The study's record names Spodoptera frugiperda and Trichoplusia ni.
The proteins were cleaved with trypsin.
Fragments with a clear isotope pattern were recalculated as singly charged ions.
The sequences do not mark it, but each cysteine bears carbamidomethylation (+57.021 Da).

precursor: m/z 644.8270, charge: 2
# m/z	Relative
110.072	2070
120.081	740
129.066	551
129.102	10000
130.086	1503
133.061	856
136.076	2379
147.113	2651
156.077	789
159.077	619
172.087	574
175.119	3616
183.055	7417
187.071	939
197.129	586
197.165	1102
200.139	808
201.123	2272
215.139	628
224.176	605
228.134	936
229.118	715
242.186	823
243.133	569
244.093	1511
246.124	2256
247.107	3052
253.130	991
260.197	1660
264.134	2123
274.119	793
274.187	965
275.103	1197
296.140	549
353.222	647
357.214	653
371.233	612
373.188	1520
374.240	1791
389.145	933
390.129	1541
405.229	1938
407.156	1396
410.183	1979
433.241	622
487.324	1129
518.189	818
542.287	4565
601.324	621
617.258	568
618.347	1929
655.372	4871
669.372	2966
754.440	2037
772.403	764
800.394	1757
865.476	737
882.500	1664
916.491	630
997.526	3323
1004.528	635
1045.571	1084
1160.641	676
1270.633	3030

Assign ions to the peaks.
175.119 = y1; 274.187 = y2; 405.229 = y3; 542.287 = y4; 655.372 = y5; 754.440 = y6; 882.500 = y7; 997.526 = y8; 407.156 = b3; 865.476 = y7-17; 433.241 = y7-17^2; 274.119 = b2-18; 275.103 = b2-17; 389.145 = b3-18; 390.129 = b3-17; 518.189 = b4-17; 617.258 = b5-17; 264.134 = a2; 110.072 = imm. H; 136.076 = imm. Y

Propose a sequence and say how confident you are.
QYDQVLHMVR
Probability correct: 99%

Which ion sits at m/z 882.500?
mz=882.500; ion=y7; description=the last 7 residues (QVLHMVR), charge 1+

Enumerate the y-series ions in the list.
y1, y2, y3, y4, y5, y6, y7 and y8.

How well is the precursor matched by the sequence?
Error 0.0 ppm vs. calculated m/z 644.8270.

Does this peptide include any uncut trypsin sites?
There are none.